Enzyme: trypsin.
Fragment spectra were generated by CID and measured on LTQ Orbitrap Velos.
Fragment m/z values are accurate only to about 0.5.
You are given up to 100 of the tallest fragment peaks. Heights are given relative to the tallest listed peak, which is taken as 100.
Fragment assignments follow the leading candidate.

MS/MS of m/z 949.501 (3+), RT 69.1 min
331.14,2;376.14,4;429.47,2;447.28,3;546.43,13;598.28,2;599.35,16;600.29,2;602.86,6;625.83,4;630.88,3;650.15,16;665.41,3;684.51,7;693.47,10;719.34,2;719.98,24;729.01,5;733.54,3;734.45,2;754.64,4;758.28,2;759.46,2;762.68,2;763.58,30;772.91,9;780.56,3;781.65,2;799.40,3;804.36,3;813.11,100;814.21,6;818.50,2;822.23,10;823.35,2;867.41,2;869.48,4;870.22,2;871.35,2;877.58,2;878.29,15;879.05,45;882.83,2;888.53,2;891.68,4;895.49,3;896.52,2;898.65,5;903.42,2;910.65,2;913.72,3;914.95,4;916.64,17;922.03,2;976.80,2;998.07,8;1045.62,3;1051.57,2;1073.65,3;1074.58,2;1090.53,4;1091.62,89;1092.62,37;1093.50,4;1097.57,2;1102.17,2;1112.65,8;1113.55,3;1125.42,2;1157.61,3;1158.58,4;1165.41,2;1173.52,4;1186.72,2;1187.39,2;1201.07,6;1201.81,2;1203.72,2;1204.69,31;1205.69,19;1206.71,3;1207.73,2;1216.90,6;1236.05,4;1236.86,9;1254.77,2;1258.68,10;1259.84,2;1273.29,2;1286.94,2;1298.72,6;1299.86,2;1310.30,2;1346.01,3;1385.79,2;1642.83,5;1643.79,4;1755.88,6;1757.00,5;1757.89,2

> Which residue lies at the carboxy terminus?
Residue: lysine (K).

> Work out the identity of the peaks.
- 447.28: y2
- 665.41: y4
- 780.56: y5
- 895.49: y6
- 1091.62: y8
- 546.43: y8^2
- 1204.69: y9
- 602.86: y9^2
- 599.35: b4
- 898.65: b7
- 1112.65: b9
- 1298.72: b10
- 650.15: b10^2
- 1385.79: b11
- 693.47: b11^2
- 729.01: b12^2
- 1642.83: b14
- 822.23: b14^2
- 1755.88: b15
- 878.29: b15^2
- 1073.65: y8-H2O
- 916.64: y15-H2O^2
- 719.98: b12-H2O^2
- 763.58: b13-H2O^2
- 813.11: b14-H2O^2
- 869.48: b15-H2O^2
- 600.29: b4 isotope
- 896.52: y6 isotope
- 1074.58: y8-H2O isotope
- 1092.62: y8 isotope
- 1113.55: b9 isotope
- 1205.69: y9 isotope
- 1299.86: b10 isotope
- 1643.79: b14 isotope
- 1757.00: b15 isotope

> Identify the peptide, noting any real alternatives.
[TMT6plex]-LNAAPSDVDWSASVIPVDDFAAK[TMT6plex]
Probability: 99%

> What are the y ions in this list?
y2, y4, y5, y6, y8 and y9.

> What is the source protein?
Carrier domain-containing protein (PECAL_6P00100, A0A8J2X310), residues 943 to 965 (not unique: other genes encoding it, 1).